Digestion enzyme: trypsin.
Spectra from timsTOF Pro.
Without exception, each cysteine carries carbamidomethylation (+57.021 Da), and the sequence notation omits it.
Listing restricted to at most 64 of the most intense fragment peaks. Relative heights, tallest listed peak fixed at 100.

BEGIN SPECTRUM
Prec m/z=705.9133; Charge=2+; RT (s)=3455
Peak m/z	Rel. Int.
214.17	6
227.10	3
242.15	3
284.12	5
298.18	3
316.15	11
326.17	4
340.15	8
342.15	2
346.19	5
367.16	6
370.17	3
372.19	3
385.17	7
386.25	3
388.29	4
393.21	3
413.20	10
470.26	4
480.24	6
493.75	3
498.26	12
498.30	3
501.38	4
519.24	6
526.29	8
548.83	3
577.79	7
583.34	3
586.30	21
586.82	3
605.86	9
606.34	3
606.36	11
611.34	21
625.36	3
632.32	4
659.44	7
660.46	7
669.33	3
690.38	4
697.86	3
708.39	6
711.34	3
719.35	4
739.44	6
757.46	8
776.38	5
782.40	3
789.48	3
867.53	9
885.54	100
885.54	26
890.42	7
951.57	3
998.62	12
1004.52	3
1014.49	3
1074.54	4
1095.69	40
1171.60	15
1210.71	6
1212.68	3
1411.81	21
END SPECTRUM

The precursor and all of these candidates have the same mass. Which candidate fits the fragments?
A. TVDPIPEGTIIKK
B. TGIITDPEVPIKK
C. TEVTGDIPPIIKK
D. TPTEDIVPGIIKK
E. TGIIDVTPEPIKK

Candidate A, TVDPIPEGTIIKK.

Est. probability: 99%
Annotated peaks:
- y8, 885.54
- y10, 1095.69
- PEGTII internal, 611.34
- y9, 998.62
- PEGTI internal, 498.26
- y11²⁺+i, 606.36
- b3, 316.15
- b4, 413.20
- y8-H2O, 867.53
- y11²⁺, 605.86
- b5, 526.29
- PEGT internal, 385.17
- y6, 659.44
- y11, 1210.71
- PEG internal, 284.12
- y3, 388.29
- y4, 501.38
- PE internal, 227.10
Likely also present: QIPAINGSIEGEGK [z=2] - y5 519.24, y6 632.32, y7 719.35, y8 776.38, y9 890.42, y11 1074.54, y12 1171.60